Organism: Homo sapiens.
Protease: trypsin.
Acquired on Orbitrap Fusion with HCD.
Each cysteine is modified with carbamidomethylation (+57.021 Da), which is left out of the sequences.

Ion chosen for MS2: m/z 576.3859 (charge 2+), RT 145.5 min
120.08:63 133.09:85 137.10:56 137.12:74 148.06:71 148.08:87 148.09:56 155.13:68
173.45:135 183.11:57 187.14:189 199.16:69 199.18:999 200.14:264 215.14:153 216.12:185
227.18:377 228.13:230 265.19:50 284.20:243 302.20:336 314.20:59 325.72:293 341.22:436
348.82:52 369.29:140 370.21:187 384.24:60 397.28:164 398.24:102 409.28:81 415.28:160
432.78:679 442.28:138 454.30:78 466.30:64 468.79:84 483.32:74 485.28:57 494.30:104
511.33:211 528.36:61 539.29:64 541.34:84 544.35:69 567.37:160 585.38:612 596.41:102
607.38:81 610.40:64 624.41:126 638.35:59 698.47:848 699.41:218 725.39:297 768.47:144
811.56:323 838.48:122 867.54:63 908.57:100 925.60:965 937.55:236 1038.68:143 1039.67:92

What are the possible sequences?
{"LLNILGLIFK[Label:13C(6)15N(2)]": "99%"}

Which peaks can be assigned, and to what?
199.18 (a2) | 925.60 (y8) | 698.47 (y6) | 585.38 (y5) | 341.22 (b3) | 227.18 (b2) | 302.20 (y2) | 811.56 (y7) | 200.14 (LN-28 internal) | 284.20 (ILG internal) | 228.13 (LN internal) | 511.33 (y9-17^2) | 397.28 (ILGL internal) | 415.28 (y3) | 1038.68 (y9) | 624.41 (b6) | 596.41 (a6) | 398.24 (NILG internal) | 908.57 (y8-17) | 607.38 (b6-17) | 454.30 (b4) | 137.12 (y1-18) | 155.13 (y1) | 120.08 (imm F) | 528.36 (y4)

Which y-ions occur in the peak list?
y1, y2, y3, y4, y5, y6, y7, y8 and y9.

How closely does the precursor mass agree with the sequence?
From the calculated m/z, 576.3857, an error of +0.3 ppm follows.

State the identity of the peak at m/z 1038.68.
m/z 1038.68: y9, the last 9 residues (LNILGLIFK), charge 1+.